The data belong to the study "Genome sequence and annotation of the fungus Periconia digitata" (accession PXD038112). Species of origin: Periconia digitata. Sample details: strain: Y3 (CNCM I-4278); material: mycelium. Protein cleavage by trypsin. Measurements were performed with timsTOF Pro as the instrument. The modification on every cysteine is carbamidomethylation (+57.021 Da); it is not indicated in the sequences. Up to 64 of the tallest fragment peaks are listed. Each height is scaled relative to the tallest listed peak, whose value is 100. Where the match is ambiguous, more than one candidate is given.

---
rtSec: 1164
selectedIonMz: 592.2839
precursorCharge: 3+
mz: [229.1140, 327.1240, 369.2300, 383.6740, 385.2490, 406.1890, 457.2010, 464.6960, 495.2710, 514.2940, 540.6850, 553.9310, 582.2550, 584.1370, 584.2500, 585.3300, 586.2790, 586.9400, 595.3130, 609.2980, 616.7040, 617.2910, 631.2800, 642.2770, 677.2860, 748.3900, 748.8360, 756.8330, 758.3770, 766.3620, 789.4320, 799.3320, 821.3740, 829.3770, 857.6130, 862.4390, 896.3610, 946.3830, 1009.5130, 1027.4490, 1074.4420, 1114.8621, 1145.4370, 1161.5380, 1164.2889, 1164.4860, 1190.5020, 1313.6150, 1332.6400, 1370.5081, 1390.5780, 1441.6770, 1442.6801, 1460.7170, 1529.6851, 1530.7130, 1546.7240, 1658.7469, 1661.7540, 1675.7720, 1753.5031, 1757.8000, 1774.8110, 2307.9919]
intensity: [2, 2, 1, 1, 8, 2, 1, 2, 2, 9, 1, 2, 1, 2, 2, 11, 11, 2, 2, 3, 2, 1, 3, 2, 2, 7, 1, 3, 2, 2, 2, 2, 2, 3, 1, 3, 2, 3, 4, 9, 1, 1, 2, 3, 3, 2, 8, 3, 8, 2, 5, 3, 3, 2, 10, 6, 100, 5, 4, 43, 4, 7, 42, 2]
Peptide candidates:
1. VESQNHAFNYAEPLR [99%]
Molecular formula: C78H115N23O25
Precursor error: -7.6 ppm
Bond coverage: 9 of 14
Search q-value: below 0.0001
Source protein: Proteasome subunit alpha type (PDIGIT_LOCUS4193, A0A9W4U7Z7)
Protein positions: 94-108
Order not fixed by the main ion series: S3-N5, H6-A7, P13-R15
Annotation: 229.1140 b(2), 383.6740 b(7)++, 385.2490 y(3), 457.2010 b(8)++, 514.2940 y(4), 585.3300 y(5), 586.2790 prec-H2O+++, 609.2980 y(10)++, 631.2800 b(11)++, 677.2860 b(6)-H2O, 748.3900 y(6), 766.3620 b(7), 829.3770 y(14)-H2O++, 862.4390 y(7), 1009.5130 y(8), 1027.4490 b(9), 1190.5020 b(10), 1313.6150 y(11)-H2O, 1390.5780 b(12), 1441.6770 y(12)-H2O, 1442.6801 y(12)-NH3, 1529.6851 y(13)-NH3, 1546.7240 y(13), 1658.7469 y(14)-NH3, 1675.7720 y(14)